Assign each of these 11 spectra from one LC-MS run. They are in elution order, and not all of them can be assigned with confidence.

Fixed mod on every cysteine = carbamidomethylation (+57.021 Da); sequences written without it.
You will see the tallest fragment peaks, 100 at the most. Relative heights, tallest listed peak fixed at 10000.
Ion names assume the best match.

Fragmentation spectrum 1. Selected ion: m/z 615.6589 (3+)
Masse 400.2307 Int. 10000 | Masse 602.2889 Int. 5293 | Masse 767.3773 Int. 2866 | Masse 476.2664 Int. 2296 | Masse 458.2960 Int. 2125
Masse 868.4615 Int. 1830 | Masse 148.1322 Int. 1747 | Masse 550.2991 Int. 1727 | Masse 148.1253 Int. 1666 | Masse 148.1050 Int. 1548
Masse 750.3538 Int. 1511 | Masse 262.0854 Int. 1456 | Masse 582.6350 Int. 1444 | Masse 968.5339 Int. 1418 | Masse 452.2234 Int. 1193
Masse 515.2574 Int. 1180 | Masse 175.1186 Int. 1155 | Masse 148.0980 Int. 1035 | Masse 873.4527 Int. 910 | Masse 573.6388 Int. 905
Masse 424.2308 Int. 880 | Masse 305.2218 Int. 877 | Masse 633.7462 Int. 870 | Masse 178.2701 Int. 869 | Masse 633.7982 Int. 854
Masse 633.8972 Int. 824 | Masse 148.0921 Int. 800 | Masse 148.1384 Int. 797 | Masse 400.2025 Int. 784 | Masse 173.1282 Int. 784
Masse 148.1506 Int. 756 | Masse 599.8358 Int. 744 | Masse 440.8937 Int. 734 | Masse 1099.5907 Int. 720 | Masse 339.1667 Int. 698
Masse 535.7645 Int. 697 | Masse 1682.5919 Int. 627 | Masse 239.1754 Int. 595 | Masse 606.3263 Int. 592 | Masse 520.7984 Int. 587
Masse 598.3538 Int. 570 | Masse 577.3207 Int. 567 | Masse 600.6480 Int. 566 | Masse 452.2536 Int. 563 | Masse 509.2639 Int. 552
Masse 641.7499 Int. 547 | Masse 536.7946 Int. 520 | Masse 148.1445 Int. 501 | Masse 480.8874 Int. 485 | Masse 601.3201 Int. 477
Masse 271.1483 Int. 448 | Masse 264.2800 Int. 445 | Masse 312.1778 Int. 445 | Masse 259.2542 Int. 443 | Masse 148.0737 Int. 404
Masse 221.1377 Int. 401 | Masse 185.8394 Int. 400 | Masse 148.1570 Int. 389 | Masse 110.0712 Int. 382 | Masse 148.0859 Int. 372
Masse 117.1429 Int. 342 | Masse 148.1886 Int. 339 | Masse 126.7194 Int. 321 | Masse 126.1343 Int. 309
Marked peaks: none
Best candidate: unidentified

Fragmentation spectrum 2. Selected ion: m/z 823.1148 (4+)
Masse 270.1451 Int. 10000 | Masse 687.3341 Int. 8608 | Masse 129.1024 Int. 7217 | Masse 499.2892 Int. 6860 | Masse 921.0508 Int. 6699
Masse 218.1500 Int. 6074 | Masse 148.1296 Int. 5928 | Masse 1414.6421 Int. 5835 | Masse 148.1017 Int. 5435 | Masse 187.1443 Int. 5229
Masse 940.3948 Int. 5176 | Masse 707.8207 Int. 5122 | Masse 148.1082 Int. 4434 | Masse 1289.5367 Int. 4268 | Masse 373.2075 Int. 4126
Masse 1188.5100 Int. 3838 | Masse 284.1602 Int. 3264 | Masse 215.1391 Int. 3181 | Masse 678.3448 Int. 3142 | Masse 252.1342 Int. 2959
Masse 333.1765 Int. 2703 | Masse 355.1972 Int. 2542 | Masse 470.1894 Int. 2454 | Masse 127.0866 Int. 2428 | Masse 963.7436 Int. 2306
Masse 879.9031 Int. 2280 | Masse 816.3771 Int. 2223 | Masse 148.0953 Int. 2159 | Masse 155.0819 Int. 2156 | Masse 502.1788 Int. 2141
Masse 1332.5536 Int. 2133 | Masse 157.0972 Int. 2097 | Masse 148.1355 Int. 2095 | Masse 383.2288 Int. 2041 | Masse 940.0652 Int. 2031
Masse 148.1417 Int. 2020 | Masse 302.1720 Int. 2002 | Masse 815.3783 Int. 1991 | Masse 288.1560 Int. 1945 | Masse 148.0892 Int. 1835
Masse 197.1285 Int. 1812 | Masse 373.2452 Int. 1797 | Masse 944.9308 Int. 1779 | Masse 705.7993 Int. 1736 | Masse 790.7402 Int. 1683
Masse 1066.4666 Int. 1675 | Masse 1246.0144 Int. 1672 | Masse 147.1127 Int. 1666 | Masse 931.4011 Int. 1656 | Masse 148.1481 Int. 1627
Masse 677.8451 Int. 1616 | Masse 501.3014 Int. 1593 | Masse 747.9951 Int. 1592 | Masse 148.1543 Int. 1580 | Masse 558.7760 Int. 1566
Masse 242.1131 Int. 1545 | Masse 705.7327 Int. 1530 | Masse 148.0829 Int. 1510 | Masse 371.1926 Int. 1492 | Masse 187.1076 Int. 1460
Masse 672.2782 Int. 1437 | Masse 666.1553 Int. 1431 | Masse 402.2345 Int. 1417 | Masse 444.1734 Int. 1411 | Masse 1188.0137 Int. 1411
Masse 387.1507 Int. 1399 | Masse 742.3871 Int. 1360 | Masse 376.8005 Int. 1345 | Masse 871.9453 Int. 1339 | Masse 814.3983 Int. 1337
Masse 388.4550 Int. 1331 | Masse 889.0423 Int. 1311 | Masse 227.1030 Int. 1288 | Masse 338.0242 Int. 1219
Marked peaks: 270.1451 (b3-H2O), 687.3341 (y6), 129.1024 (y1-H2O), 921.0508 (y24(3+)), 218.1500 (y2), 1414.6421 (y12), 940.3948 (y25(3+) isotope), 707.8207 (y12(2+)), 373.2075 (int. STLA), 1188.5100 (y20(2+) isotope), 284.1602 (int. STL-H2O), 333.1765 (y3), 355.1972 (int. KPE), 470.1894 (int. DEPQ), 963.7436 (y26(3+)), 879.9031 (y15(2+)), 816.3771 (y7), 502.1788 (int. ENEE), 1332.5536 (y23(2+)), 383.2288 (b4-H2O), 940.0652 (y25(3+)), 302.1720 (int. STL), 815.3783 (y14(2+)), 288.1560 (b3), 147.1127 (y1), 931.4011 (y8), 242.1131 (int. GPS), 187.1076 (b2), 444.1734 (int. QEDA), 1188.0137 (y20(2+)), 387.1507 (int. PSSD)
Best candidate: VSTLAGPSSDDENEEESKPEKEDEPQEDAK
How sure: near certain, 99%
Cleavages seen: 16 of 29

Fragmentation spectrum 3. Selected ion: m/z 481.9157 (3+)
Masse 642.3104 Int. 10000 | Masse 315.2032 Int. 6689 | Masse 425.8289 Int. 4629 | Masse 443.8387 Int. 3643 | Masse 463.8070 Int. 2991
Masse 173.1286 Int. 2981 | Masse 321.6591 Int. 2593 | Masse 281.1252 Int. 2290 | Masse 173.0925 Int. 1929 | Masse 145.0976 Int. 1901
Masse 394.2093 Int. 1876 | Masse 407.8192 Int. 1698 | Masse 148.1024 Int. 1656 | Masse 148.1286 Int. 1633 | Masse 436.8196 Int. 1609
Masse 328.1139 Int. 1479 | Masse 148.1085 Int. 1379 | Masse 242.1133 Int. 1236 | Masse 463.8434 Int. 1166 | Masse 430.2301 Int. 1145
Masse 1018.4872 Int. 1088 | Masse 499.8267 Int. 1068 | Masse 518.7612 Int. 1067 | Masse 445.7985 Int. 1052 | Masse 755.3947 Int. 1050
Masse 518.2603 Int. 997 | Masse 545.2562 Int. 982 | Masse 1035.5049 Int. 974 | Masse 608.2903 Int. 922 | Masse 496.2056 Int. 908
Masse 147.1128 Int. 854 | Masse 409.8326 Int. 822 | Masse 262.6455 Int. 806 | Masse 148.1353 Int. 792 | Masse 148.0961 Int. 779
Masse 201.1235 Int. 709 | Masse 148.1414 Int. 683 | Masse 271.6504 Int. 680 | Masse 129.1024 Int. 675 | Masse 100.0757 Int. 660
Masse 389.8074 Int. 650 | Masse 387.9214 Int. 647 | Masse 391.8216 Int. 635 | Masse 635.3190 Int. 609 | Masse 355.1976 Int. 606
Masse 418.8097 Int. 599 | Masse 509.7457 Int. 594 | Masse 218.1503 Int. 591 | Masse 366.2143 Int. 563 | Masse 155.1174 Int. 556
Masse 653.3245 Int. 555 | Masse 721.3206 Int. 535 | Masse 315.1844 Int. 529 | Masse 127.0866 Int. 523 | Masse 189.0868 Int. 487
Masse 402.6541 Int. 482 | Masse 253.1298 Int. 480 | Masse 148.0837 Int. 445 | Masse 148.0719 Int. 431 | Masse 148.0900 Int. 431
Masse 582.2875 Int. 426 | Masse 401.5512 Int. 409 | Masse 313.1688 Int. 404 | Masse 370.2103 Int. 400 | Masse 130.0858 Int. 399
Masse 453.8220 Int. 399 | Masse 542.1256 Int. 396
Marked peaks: 642.3104 (y6), 315.2032 (y3), 321.6591 (y6(2+)), 173.0925 (b2), 145.0976 (a2), 328.1139 (int. PDD), 242.1133 (b3-H2O), 430.2301 (y4), 755.3947 (y7), 545.2562 (y5), 496.2056 (int. PDDPA), 147.1128 (y1), 201.1235 (y2-NH3), 129.1024 (y1-H2O), 355.1976 (b4-H2O), 218.1503 (y2), 130.0858 (y1-NH3)
Best candidate: ATSISTQLPDDPAK
How sure: near certain, 99%
Cleavages seen: 8 of 13

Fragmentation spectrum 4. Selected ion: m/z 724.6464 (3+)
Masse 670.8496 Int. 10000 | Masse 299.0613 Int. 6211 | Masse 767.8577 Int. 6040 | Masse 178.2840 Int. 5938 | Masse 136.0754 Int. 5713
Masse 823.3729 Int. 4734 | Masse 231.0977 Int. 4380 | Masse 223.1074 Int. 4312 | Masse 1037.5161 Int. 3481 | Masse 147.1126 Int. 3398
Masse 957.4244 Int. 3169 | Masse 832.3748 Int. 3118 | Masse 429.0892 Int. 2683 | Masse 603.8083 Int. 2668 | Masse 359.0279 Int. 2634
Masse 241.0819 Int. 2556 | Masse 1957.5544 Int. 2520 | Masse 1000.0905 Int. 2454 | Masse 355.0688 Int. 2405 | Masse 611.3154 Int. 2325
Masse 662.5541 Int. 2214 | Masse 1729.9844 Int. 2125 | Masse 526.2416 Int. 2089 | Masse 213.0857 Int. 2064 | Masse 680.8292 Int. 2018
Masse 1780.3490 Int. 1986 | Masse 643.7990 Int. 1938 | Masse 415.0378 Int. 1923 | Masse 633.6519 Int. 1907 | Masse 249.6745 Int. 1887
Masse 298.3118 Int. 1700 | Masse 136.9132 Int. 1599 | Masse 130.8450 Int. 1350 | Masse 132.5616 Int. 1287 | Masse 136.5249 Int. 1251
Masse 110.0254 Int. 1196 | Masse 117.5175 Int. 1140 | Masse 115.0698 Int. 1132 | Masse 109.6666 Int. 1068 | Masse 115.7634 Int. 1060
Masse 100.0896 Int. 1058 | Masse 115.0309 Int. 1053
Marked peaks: 767.8577 (y14(2+)), 136.0754 (Y immonium), 823.3729 (y15-H2O(2+)), 231.0977 (a2), 1037.5161 (y9), 147.1126 (y1), 957.4244 (y17(2+)), 832.3748 (y15(2+)), 241.0819 (b2-H2O), 680.8292 (y12(2+)), 643.7990 (y11-NH3(2+))
Best candidate: EESYESSGEHESLTMESLK
How sure: very likely, 90%
Cleavages seen: 6 of 18

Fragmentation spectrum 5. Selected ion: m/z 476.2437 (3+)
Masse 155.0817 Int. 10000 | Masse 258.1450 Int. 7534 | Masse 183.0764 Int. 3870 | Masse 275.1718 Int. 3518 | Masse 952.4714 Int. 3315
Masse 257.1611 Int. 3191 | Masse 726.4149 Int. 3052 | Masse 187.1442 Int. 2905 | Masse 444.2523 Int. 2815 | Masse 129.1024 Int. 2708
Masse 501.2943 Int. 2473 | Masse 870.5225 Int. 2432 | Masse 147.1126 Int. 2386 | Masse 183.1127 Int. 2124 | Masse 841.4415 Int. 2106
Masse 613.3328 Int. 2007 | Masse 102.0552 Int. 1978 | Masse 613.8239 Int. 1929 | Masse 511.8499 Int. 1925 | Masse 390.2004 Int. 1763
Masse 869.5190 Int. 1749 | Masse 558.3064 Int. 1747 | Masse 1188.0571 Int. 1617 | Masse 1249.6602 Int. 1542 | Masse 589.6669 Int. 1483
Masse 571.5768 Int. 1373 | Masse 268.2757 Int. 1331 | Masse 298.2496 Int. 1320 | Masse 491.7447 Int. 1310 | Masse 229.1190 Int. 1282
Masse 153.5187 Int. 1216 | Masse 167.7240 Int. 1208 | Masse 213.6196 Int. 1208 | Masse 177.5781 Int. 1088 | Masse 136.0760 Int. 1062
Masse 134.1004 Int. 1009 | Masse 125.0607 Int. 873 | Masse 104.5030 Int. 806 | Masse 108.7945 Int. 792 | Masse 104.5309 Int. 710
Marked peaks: none
Best candidate: unknown

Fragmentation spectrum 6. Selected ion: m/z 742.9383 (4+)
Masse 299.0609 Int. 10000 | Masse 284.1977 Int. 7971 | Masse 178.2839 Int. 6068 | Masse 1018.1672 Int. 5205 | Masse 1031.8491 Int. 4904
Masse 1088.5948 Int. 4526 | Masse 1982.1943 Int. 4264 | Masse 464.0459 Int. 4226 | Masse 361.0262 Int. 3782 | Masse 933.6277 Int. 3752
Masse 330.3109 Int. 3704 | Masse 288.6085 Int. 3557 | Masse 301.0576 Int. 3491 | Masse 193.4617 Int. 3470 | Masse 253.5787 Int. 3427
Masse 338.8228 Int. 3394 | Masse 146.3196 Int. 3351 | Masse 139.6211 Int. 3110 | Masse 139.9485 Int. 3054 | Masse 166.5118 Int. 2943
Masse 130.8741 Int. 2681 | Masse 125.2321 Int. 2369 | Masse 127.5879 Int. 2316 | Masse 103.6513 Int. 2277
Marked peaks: none
Best candidate: no reliable match

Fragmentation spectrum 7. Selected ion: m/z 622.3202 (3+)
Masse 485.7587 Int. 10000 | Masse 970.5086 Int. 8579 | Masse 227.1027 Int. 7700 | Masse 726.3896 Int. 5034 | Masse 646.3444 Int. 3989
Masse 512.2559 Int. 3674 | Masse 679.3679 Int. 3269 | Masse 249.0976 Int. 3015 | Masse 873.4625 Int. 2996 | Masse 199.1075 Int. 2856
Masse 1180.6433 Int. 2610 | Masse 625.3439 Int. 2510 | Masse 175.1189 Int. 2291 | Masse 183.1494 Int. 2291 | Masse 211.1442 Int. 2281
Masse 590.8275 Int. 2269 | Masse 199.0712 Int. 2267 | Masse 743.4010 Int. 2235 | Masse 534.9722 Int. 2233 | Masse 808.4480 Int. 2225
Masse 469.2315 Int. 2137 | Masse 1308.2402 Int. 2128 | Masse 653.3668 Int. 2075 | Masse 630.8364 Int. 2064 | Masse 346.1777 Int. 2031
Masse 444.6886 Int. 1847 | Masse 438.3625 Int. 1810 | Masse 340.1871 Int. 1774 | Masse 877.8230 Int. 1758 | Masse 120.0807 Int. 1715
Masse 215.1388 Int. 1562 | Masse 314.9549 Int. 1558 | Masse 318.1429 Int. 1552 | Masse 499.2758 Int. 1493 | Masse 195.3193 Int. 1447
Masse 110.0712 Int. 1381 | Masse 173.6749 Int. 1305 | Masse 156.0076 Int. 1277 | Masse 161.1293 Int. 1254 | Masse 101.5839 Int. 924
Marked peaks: 485.7587 (y8(2+)), 970.5086 (y8), 227.1027 (int. PE), 726.3896 (y6), 646.3444 (y11-H2O(2+)), 512.2559 (y4), 679.3679 (int. PEIEPL), 873.4625 (y7), 199.1075 (int. PE-CO), 1180.6433 (y10), 625.3439 (y5), 175.1189 (y1), 183.1494 (int. PL-CO), 211.1442 (int. PL), 590.8275 (y10(2+)), 199.0712 (b2-H2O), 469.2315 (int. PEIE), 346.1777 (int. PFT), 340.1871 (int. PEI), 120.0807 (F immonium), 215.1388 (int. TL), 110.0712 (H immonium)
Best candidate: ESPEIEPLPFTLAHER
How sure: very likely, 90%
Cleavages seen: 7 of 15

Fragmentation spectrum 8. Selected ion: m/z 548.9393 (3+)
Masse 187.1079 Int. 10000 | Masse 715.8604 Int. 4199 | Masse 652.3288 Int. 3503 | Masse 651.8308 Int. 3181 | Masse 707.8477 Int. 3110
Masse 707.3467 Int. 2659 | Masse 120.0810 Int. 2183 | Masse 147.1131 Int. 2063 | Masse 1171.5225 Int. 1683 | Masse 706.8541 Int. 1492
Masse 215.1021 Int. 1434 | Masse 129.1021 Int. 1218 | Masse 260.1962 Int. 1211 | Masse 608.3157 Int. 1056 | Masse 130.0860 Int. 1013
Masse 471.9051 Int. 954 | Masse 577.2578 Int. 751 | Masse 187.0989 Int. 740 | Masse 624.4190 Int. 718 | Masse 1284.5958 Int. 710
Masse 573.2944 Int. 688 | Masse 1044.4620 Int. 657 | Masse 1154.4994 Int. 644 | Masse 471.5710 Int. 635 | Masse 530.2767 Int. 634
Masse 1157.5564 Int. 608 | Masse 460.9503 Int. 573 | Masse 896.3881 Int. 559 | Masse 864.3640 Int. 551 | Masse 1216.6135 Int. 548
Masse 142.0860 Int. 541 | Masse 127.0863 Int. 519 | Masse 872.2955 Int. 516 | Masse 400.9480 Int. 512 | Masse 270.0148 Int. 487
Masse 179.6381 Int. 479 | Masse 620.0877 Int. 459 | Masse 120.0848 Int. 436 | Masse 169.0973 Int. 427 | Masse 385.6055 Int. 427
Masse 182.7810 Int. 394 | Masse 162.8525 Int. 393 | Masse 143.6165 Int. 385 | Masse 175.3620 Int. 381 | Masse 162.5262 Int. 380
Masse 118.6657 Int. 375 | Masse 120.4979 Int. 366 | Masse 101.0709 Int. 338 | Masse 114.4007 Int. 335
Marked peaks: 187.1079 (a2), 715.8604 (y12(2+)), 652.3288 (y11(2+) isotope), 651.8308 (y11(2+)), 707.8477 (y12-NH3(2+) isotope), 707.3467 (y12-NH3(2+)), 120.0810 (F immonium), 147.1131 (y1), 706.8541 (y12-H2O(2+)), 215.1021 (b2), 129.1021 (y1-H2O), 260.1962 (y2), 608.3157 (y10(2+)), 130.0860 (y1-NH3), 101.0709 (Q immonium)
Best candidate: DVQSAMDRYTAFLK
How sure: very likely, 90%
Cleavages seen: 5 of 13

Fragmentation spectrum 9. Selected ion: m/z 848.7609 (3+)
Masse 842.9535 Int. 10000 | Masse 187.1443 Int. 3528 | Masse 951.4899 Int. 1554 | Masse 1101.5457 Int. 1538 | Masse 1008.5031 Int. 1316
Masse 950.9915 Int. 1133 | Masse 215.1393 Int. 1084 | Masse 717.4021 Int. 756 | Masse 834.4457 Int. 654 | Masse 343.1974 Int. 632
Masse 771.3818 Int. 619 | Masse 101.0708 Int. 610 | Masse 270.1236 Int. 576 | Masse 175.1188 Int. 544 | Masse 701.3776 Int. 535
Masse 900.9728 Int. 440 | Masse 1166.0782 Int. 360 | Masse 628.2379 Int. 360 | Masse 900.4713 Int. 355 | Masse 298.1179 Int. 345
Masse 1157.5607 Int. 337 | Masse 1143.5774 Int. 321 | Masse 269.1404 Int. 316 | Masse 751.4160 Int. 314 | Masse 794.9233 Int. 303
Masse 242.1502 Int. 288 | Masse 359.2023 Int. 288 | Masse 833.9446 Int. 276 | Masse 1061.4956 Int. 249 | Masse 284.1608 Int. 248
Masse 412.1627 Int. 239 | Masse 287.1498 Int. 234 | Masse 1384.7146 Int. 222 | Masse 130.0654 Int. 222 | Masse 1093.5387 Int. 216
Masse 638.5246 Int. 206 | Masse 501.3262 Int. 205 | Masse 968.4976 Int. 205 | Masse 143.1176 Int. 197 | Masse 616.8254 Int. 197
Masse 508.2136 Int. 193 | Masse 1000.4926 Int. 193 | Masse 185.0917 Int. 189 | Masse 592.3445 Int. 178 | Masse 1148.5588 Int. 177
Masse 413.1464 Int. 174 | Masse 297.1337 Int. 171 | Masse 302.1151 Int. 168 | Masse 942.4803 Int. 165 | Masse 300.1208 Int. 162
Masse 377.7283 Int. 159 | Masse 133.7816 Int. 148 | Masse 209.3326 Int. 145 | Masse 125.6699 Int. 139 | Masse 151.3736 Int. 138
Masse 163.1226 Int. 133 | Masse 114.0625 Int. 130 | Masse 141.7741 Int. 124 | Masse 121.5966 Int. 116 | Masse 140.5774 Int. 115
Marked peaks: 842.9535 (y15(2+)), 187.1443 (a2), 951.4899 (y17(2+) isotope), 1101.5457 (y19(2+)), 1008.5031 (y18(2+)), 950.9915 (y17(2+)), 215.1393 (b2), 717.4021 (y6), 834.4457 (y15-NH3(2+)), 343.1974 (b3), 101.0708 (Q immonium), 175.1188 (y1), 701.3776 (y12(2+)), 900.9728 (y16(2+) isotope), 900.4713 (y16(2+)), 1143.5774 (y10-NH3), 242.1502 (int. LQ), 359.2023 (y6(2+)), 833.9446 (y15-H2O(2+)), 284.1608 (int. PSV), 1384.7146 (y12-NH3), 501.3262 (y4), 185.0917 (int. PS), 302.1151 (int. WD), 942.4803 (y17-NH3(2+)), 300.1208 (int. DPS)
Best candidate: TLQWDTDPSVLQLQSDSELGRR
How sure: very likely, 90%
Cleavages seen: 10 of 21

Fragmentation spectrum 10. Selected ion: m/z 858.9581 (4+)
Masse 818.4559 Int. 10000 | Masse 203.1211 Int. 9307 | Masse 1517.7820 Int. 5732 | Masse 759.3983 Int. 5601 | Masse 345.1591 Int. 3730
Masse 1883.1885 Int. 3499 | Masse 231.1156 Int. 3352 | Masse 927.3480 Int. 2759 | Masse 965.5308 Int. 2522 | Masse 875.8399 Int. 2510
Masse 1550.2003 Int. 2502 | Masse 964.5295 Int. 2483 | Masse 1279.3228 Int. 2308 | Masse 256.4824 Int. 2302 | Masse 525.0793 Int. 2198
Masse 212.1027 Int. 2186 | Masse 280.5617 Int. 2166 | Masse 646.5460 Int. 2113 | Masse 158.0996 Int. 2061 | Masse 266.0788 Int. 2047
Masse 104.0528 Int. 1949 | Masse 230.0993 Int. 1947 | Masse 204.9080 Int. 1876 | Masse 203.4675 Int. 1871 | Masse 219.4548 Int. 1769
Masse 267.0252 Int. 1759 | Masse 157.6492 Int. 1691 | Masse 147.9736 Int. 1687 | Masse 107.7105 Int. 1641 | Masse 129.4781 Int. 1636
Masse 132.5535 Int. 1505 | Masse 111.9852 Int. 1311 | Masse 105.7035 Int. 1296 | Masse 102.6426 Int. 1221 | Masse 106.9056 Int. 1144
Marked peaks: 818.4559 (y7), 203.1211 (a2), 1517.7820 (y14), 759.3983 (y14(2+)), 345.1591 (b3), 231.1156 (b2), 965.5308 (y8), 212.1027 (int. NP), 104.0528 (M immonium)
Best candidate: MVNPTTVLESPHSLPAKLPGGVQNFPQFSALR
How sure: toss-up, 60%

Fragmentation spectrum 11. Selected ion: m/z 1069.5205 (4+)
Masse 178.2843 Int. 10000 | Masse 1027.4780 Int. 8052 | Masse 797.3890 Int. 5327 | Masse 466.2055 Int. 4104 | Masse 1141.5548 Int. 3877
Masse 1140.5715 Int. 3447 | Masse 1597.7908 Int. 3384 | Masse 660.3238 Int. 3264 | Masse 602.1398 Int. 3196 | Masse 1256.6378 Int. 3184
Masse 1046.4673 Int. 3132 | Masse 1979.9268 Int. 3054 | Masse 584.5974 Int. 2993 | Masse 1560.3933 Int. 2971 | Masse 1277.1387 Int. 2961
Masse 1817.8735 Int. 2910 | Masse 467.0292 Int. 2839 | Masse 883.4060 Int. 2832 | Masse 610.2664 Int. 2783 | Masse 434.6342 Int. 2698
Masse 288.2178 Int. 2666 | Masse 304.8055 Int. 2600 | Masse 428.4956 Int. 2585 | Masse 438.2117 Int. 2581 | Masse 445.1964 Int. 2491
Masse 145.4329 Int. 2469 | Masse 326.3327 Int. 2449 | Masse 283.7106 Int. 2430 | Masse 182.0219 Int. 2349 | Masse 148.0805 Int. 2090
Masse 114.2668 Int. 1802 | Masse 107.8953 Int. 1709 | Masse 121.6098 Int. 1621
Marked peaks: 1027.4780 (y10), 797.3890 (y8), 466.2055 (b5), 1140.5715 (y11), 660.3238 (y7), 1046.4673 (b10), 883.4060 (b9), 438.2117 (a5)
Best candidate: EGAAHAFAQYNLDQFTPVKIEGYEDQVLITEHGDLGNGK
How sure: toss-up, 60%

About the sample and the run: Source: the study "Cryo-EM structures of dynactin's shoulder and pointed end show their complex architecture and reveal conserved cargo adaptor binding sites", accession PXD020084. The sample derives from Homo sapiens. Purified dynactin crosslinked with BS3, acetone precipitated, reduced, alkylated, Lys-C/trypsin digested; crosslinks enriched by SCX or peptide SEC fractionation; nanoLC on 50 cm EASY-Spray column, Orbitrap Fusion Lumos data-dependent acquisition. Conditions of this sample: run type: fraction series; material: purified dynactin complex from brain; treatment: BS3 crosslinking; dose: 1.5 mM BS3; time: 2 hours crosslinking at 4 °C; extract: strong cation exchange crosslink enrichment; fraction: SCX fractions 16-17. Protease used: trypsin. Spectra were acquired on Orbitrap Fusion Lumos.